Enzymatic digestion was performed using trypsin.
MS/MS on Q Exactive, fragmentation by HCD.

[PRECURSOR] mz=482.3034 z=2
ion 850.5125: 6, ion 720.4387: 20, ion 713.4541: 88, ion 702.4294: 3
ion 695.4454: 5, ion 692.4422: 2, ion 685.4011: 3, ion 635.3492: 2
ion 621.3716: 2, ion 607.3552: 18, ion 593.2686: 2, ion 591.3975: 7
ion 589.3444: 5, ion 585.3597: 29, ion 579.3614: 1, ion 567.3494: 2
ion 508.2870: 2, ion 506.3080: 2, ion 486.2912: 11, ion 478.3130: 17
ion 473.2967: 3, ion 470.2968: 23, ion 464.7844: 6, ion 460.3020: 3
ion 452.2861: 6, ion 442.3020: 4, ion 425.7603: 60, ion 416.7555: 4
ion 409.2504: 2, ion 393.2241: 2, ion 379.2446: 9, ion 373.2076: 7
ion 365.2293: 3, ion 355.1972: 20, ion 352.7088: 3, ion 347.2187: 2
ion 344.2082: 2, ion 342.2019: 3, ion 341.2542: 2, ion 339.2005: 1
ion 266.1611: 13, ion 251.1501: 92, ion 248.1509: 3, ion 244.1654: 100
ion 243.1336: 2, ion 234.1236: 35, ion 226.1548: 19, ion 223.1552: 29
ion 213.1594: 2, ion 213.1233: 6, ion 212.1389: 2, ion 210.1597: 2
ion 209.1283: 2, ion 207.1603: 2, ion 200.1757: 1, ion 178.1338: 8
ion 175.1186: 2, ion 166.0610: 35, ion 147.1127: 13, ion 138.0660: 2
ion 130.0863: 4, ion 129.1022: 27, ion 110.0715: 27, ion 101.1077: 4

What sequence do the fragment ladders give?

The precursor m/z of 482.3034 at charge 2+ translates to a neutral mass of 962.592 Da.

y series, C-terminal end first, starting from the mass of water plus a proton (19.018):
y1 147.1127: +128.0949 = K
y2 244.1654: +97.0527 = P
y3 373.2076: +129.0422 = E
y4 486.2912: +113.0836 = L/I
y5 585.3597: +99.0685 = V
y6 713.4541: +128.0944 = K
y7 850.5125: +137.0584 = H
The whole peptide (MH+) lies 113.09 above the last y ion, matching L/I

From a start of one proton (1.007), the b ions read from the N-terminal end:
b2 251.1501: +250.1428 = a gap that could be H + L/I
b3 379.2446: +128.0945 = K
b4 478.3130: +99.0684 = V
b5 591.3975: +113.0845 = L/I
b6 720.4387: +129.0412 = E
MH+ minus water minus the last b ion: 225.15 = a gap that could be K + P

Result: LHKVIEPK, 962.591 Da (calculated). These steps cannot tell L from I.

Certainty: 0.99
Peak identities:
y2: 244.1654
b2: 251.1501
y6: 713.4541
y7^2: 425.7603
a2: 223.1552
y5: 585.3597
y1-H2O: 129.1022
immonium H: 110.0715
int(KVIE): 470.2968
b6: 720.4387
y3-H2O: 355.1972
y2-H2O: 226.1548
b4: 478.3130
y1: 147.1127
int(HK): 266.1611
y4: 486.2912
b3: 379.2446
b5: 591.3975
y3: 373.2076
y7: 850.5125
y6-H2O: 695.4454
y1-NH3: 130.0863
y7-H2O^2: 416.7555
immonium K: 101.1077
b6-H2O: 702.4294
int(HKV): 365.2293
parent-H2O^2: 473.2967
b4-H2O: 460.3020
int(VIE): 342.2019
int(KVI): 341.2542
y5-H2O: 567.3494
a6: 692.4422
int(IE): 243.1336
b7^2: 409.2504
int(VI): 213.1594